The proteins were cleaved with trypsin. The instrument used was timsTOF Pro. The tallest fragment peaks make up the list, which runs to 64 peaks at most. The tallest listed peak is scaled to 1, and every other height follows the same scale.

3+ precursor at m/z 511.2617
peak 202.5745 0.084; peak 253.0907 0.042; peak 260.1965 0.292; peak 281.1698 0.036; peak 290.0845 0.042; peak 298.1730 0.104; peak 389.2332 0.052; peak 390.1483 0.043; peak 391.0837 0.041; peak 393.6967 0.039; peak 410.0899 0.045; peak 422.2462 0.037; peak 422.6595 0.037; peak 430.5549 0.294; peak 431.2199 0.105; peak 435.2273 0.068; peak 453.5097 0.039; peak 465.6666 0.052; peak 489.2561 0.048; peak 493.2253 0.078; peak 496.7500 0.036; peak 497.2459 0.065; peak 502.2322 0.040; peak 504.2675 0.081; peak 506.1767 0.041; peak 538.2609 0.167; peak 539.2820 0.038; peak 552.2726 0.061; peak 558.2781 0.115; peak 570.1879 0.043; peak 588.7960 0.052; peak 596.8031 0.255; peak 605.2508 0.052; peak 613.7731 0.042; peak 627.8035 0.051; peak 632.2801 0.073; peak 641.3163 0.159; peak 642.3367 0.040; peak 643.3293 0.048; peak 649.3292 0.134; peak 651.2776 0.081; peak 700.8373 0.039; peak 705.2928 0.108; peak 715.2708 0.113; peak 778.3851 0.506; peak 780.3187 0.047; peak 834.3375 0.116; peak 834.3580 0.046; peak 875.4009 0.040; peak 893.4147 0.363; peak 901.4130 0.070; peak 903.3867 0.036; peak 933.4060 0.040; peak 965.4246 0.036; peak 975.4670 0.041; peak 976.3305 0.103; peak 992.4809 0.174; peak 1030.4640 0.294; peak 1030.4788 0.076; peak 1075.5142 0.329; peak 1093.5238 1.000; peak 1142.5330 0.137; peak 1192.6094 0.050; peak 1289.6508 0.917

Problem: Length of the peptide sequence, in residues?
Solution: Number of residues: 13.

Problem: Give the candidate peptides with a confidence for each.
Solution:
  LEPVTVDHHDELK (0.99)

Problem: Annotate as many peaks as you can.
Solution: y(9)+ at 1093.52; y(11)+ at 1289.65; y(6)+ at 778.39; y(7)+ at 893.41; y(9)-H2O+ at 1075.51; y(11)+++ at 430.55; y(2)+ at 260.20; y(10)++ at 596.80; y(8)+ at 992.48; y(9)-H2O++ at 538.26; y(5)+ at 641.32; int PVTVDH at 649.33; y(4)+ at 504.27; y(3)+ at 389.23; b(11)-H2O++ at 627.80; y(10)+ at 1192.61; y(8)-NH3+ at 975.47; y(7)-H2O+ at 875.40; y(12)-H2O++ at 700.84; y(8)++ at 496.75